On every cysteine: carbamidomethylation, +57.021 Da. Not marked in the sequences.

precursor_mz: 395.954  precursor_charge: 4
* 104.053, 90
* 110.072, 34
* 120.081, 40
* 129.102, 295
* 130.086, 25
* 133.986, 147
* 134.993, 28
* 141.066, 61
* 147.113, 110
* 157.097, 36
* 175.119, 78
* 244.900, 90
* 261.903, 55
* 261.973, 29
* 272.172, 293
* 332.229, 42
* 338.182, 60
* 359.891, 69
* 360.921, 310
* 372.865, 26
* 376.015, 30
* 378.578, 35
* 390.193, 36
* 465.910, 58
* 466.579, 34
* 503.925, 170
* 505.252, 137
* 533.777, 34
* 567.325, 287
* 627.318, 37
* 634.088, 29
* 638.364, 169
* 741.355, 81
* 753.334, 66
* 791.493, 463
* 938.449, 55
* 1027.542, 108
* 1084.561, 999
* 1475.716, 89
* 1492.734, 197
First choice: ANQRLDNMATKYR (very high)
Calculated mass: 1579.7889 Da | Matched intensity: 22% | Bond coverage: 6 of 12 | Neutral mass: 1579.787 Da | Stretches of unproven order: Q3-M8, T10-K11
Annotated peaks: 175.119 is y1; 338.182 is y2; 567.325 is y4; 638.364 is y5; 465.910 is y11 3+; 503.925 is y12 3+; 1492.734 is y12-NH3; 104.053 is imm. M

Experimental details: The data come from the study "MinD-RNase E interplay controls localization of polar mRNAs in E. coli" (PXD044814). Species sampled: Escherichia coli. Sample conditions: strain: chi1488 (minicell-producing); material: minicells (cell poles); extract: anti-GFP pull-down of MS2-GFP-bound RNA, on-bead tryptic digest. Protease used: trypsin. Which instrument? Q Exactive Plus. Where isotope peaks gave a fragment's charge, it was converted to its singly charged m/z.